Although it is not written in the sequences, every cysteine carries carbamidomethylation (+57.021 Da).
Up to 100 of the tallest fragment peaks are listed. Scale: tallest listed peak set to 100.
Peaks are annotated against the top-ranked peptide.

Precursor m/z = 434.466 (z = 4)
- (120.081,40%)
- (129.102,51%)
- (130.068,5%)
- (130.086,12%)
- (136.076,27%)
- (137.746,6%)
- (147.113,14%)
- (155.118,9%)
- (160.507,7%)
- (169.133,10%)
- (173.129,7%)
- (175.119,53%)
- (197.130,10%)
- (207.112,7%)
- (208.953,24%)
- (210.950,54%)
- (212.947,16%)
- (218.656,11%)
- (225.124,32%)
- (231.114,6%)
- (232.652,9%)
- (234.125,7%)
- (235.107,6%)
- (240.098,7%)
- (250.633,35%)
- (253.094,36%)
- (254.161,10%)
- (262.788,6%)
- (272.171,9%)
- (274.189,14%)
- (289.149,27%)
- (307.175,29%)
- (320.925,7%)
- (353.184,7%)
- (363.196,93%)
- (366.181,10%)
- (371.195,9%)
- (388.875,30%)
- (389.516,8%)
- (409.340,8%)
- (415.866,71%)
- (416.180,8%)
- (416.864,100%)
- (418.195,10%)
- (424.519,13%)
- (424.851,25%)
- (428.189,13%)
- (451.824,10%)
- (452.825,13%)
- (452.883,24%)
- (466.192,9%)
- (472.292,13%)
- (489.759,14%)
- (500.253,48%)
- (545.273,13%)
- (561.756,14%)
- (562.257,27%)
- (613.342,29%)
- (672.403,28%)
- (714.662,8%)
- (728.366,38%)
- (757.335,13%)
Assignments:
- 175.119: y1+
- 363.196: y3+
- 500.253: y4+
- 250.633: y4++
- 613.342: y5+
- 307.175: y5++
- 728.366: y6+
- 289.149: y7+++
- 489.759: y8++
- 371.195: b3+
- 757.335: b6+
- 561.756: b9++
- 545.273: y9-H2O++
- 225.124: b2-NH3+
- 353.184: b3-H2O+
Sequences that fit:
- (+26.02)-SKEEQELHDIHSTR [0.85]
- none of these [0.15]
Modifications: an acetaldehyde adduct on the N-terminus
Monoisotopic mass: 1733.8333 Da
Intensity explained: 35%
Cleavages seen: 8 of 13
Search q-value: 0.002
Protein match: Neuronal membrane glycoprotein M6-a (Gpm6a, P35802)
Taxon: Mus musculus
Stretches of unproven order: S1-E3, E4-E6, S12-T13

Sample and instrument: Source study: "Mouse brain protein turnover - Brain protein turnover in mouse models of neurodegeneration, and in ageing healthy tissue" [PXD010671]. The analysed material came from Mus musculus. Conditions of this sample: medium: heavy lysine (13C6-lysine) diet. Proteolysis was carried out with trypsin. Mass spectrometer Q Exactive, fragmentation HCD.